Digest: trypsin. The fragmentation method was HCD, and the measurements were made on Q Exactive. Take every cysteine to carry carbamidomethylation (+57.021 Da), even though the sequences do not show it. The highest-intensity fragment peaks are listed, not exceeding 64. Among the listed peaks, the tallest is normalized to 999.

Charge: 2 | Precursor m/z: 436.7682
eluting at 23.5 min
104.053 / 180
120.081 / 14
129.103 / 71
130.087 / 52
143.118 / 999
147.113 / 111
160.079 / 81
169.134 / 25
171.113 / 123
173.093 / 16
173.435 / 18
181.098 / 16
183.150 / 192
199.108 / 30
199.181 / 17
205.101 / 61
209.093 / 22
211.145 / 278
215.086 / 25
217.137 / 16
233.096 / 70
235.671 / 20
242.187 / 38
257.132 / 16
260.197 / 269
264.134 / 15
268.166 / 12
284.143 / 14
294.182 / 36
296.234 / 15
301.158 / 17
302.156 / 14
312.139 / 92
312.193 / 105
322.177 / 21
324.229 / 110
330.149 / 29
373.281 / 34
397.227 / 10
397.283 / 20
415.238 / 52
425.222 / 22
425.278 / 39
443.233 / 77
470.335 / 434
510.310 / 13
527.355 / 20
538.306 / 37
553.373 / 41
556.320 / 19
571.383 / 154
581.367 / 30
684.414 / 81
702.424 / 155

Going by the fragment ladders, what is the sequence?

The 2+ precursor at m/z 436.7682 corresponds to a neutral mass of 871.522 Da.

Take water plus a proton (19.018) as the start and read the y series from the C-terminus:
y1 147.113: +128.095 = K
y2 260.197: +113.084 = L/I
y3 373.281: +113.084 = L/I
y4 470.335: +97.054 = P
y5 571.383: +101.048 = T
y6 702.424: +131.041 = M
Between the last y ion and the whole peptide (MH+): 170.11 = a gap consistent with A + V, or G + L/I

Reading from the N-terminal end, the b series starts at a proton (1.007):
b2 171.113: +170.106 = a gap consistent with A + V, or G + L/I
b3 302.156: +131.043 = M

The steps fix <gap 170.106>MTPLLK, where a mass stands for residues that they leave open. I and L are not distinguished.

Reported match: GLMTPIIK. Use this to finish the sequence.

The gap of 170.106 is GL, calculated 170.106.
Peptide mass: 871.520 Da (calculated).

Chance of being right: 99%
Labelled peaks:
mz,ion
104.05,imm M
129.10,y1-H2O
130.09,y1-NH3
143.12,a2
147.11,y1
171.11,b2
181.10,TP-H2O internal
183.15,PI-CO internal
199.11,TP internal
205.10,MT-CO internal
211.15,PI internal
215.09,MT-H2O internal
233.10,MT internal
235.67,y4++
242.19,y2-H2O
260.20,y2
284.14,b3-H2O
294.18,TPI-H2O internal
302.16,b3
312.14,MTP-H2O internal
312.19,TPI internal
324.23,PII internal
330.15,MTP internal
373.28,y3
425.28,TPII internal
443.23,LMTP internal
470.34,y4
553.37,y5-H2O
571.38,y5
684.41,y6-H2O
702.42,y6